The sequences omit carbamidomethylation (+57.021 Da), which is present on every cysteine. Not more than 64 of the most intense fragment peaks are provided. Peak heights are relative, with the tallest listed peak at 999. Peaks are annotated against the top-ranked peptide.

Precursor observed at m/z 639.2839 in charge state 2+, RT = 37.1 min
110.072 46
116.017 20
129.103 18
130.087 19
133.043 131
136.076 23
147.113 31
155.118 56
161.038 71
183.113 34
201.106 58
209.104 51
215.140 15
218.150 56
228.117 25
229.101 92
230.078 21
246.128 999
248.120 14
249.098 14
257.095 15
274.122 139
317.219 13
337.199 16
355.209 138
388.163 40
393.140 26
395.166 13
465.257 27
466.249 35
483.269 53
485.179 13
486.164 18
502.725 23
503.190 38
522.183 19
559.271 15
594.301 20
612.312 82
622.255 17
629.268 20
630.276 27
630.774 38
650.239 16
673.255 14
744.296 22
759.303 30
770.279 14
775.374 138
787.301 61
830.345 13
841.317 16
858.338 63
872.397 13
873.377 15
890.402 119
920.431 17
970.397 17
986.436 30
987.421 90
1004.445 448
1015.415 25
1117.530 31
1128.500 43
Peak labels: {"y1+ +K": 147.113, "y2+ +A": 218.150, "y3+ +H": 355.209, "y4+ +Q": 483.269, "y5+ +E": 612.312, "y6+ +Y": 775.374, "y7+ +D": 890.402, "y8+ +N": 1004.445, "y8++": 502.725, "y9+ +I": 1117.530, "y9++": 559.271, "b2+ +CI": 274.122, "b3+ +N": 388.163, "b4+ +D": 503.190, "y1-H2O+": 129.103, "y1-NH3+": 130.087, "y3-H2O+": 337.199, "y4-H2O+": 465.257, "y5-H2O+": 594.301, "y7-H2O+": 872.397, "y7-NH3+": 873.377, "y8-H2O+": 986.436, "y8-NH3+": 987.421, "b4-H2O+": 485.179, "b4-NH3+": 486.164, "a1+": 133.043, "a2+": 246.128, "precursor-H2O++": 630.276, "precursor-NH3++": 630.774, "internal HA": 209.104, "internal ND": 230.078, "internal NDY": 393.140, "internal EQH": 395.166, "internal NDYE": 522.183, "imm H": 110.072, "imm Y": 136.076}
Top candidate: CINDYEQHAK (high, 99%)
Molecular formula: C53H80N16O19S; Calculated mass: 1276.5506 Da; Precursor error: +2.0 ppm; Protein: 2-Hydroxyacid oxidase 1 (HAO1, Q9UJM8); Protein's organism: Homo sapiens; Order not fixed by the main ion series: none

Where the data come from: Origin (species): Homo sapiens. Fragmentation type: HCD.